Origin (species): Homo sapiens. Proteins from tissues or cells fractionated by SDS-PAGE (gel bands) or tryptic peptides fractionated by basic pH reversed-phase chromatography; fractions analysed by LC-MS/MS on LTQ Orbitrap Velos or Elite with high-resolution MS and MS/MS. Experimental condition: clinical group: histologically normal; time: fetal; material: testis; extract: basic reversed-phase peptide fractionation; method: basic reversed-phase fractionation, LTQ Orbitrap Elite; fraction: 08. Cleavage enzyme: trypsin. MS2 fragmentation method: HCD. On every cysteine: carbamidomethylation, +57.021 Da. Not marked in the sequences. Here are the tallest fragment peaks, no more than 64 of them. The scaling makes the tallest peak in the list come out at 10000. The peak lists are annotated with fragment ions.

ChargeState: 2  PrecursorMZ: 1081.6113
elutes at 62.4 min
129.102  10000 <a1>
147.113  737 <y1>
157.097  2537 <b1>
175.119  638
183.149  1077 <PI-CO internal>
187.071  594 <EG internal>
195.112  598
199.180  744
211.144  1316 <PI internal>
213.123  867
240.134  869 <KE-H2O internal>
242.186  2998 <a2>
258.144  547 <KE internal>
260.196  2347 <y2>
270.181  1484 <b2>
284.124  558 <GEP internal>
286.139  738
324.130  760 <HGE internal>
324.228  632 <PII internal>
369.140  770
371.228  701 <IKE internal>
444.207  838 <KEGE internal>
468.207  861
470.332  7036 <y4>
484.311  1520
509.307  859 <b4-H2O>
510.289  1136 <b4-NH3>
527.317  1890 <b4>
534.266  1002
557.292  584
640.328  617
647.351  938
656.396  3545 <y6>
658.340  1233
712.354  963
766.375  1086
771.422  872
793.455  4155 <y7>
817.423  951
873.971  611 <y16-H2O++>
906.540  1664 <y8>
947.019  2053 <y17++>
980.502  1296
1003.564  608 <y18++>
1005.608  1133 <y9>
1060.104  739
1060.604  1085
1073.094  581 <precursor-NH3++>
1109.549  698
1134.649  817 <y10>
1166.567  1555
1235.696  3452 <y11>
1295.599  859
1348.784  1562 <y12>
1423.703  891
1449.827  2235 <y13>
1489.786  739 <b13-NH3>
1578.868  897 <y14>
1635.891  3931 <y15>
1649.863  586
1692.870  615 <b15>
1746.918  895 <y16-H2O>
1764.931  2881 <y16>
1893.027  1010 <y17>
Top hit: [+43.0058]-LIKEGETITEVIHGEPIIK [high, 99%]
Modified residues: carbamylation on the N-terminus; Formula: C97H164N24O31; Theoretical neutral mass: 2161.1994 Da; Precursor error: +4.0 ppm; Backbone bonds with an ion: 16 of 18; Observed mass: 2161.208 Da